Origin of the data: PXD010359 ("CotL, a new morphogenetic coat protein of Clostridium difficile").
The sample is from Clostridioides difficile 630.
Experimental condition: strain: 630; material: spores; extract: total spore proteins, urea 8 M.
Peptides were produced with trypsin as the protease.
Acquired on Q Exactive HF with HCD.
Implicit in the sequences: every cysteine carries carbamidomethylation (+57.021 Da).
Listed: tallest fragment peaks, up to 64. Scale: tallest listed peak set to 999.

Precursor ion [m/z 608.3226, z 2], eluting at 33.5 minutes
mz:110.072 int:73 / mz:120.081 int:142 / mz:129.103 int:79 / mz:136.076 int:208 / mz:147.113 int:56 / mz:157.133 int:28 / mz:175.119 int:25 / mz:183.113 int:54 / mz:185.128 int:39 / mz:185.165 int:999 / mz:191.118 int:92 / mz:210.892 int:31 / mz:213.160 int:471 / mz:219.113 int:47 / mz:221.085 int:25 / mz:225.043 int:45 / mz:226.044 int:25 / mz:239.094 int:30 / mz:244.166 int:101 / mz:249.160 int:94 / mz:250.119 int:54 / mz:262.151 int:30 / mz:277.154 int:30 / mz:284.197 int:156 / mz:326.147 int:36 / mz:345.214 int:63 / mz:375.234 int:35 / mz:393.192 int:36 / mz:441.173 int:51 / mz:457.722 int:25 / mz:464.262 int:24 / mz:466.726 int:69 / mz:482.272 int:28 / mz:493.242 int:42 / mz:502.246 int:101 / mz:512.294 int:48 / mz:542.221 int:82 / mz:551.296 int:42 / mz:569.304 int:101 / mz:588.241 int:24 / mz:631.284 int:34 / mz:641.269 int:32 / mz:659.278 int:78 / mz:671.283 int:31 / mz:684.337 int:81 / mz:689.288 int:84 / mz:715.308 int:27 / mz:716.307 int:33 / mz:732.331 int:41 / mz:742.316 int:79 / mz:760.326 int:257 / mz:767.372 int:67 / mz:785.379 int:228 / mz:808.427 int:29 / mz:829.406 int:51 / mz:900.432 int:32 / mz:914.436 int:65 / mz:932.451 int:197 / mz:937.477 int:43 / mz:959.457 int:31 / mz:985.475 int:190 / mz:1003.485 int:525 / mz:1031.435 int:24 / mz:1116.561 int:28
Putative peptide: VIAFTDSHTPK
Reliability: 99%
Competing matches: none
Calculated monoisotopic mass: 1214.6295 Da
Bonds covered: 10 of 10
Protein: Isochorismatase (CD630_14010, Q18BR6)
Taxon: Clostridioides difficile
Precursor neutral mass: 1214.631 Da
Stretches of unproven order: none
Labelled peaks: immonium H at 110.072 | immonium F at 120.081 | y(1)-H2O at 129.103 | y(1) at 147.113 | internal-IA-CO at 157.133 | internal-IA at 185.128 | a(2) at 185.165 | internal-AF-CO at 191.118 | b(2) at 213.160 | internal-AF at 219.113 | y(2) at 244.166 | b(3) at 284.197 | internal-SHT at 326.147 | y(3) at 345.214 | y(7)^2+ at 393.192 | internal-TDSH at 441.173 | y(8)-H2O^2+ at 457.722 | y(4)-H2O at 464.262 | y(8)^2+ at 466.726 | y(4) at 482.272 | y(9)-H2O^2+ at 493.242 | y(9)^2+ at 502.246 | y(5)-H2O at 551.296 | y(5) at 569.304 | y(6) at 684.337 | y(7)-H2O at 767.372 | y(7) at 785.379 | y(8)-H2O at 914.436 | y(8) at 932.451 | y(9)-H2O at 985.475 | y(9) at 1003.485 | y(10) at 1116.561